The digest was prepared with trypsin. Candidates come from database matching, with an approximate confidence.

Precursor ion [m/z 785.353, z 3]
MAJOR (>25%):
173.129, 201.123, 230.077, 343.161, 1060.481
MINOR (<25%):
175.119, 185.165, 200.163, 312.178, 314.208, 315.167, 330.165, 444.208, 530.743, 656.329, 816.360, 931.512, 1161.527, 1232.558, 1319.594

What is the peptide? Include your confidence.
{"SLIVSTNC(+57.02)C(+57.02)SATPFC(+57.02)NMVHR": "99%"}

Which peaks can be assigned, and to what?
175.12	y1
312.18	y2
656.33	y5
816.36	y6
1060.48	y8
530.74	y8^2
1161.53	y9
1232.56	y10
1319.59	y11
201.12	b2
314.21	b3
173.13	a2

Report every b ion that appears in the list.
b2 and b3.

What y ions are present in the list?
y1, y2, y5, y6, y8, y9, y10 and y11.